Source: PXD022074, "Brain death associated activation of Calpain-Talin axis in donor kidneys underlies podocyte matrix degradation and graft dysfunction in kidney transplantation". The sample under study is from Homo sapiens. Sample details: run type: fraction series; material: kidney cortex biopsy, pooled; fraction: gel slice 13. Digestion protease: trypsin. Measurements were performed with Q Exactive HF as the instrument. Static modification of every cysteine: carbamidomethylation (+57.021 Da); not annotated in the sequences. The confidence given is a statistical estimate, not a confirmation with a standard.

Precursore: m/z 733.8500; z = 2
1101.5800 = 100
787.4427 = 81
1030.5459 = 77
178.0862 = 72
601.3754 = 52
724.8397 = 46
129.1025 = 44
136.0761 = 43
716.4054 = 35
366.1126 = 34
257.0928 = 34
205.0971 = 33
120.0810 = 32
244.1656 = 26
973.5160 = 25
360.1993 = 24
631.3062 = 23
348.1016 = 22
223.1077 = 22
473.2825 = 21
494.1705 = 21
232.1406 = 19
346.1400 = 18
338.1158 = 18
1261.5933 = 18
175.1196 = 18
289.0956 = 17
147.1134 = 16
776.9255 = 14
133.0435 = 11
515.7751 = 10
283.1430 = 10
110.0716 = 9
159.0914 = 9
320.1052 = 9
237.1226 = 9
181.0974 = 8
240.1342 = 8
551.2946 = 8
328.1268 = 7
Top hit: [Acetyl]-YCAGWADKIQGR
Confidence in the match: 0.85
Matched intensity: 71%; Bonds covered: 11 of 11; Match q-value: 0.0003; Precursor neutral mass: 1465.685 Da; Order not fixed by the main ion series: none
Fragment ions:
1101.5800 = 100 [y10+]
787.4427 = 81 [y7+]
1030.5459 = 77 [y9+]
178.0862 = 72 [a1+]
601.3754 = 52 [y5+]
724.8397 = 46 [prec-H2O++]
129.1025 = 44 [?]
136.0761 = 43 [imm(Y)]
716.4054 = 35 [y6+]
366.1126 = 34 [b2+]
257.0928 = 34 [?]
205.0971 = 33 [?]
120.0810 = 32 [?]
244.1656 = 26 [?]
973.5160 = 25 [y8+]
360.1993 = 24 [y3+]
631.3062 = 23 [y11++]
348.1016 = 22 [b2-H2O+]
223.1077 = 22 [?]
473.2825 = 21 [y4+]
494.1705 = 21 [b4+]
232.1406 = 19 [y2+]
346.1400 = 18 [?]
338.1158 = 18 [a2+]
1261.5933 = 18 [?]
175.1196 = 18 [y1+]
289.0956 = 17 [internal CAG]
147.1134 = 16 [?]
776.9255 = 14 [?]
133.0435 = 11 [imm(C(cam))]
515.7751 = 10 [y9++]
283.1430 = 10 [?]
110.0716 = 9 [?]
159.0914 = 9 [imm(W)]
320.1052 = 9 [?]
237.1226 = 9 [?]
181.0974 = 8 [?]
240.1342 = 8 [?]
551.2946 = 8 [y10++]
328.1268 = 7 [?]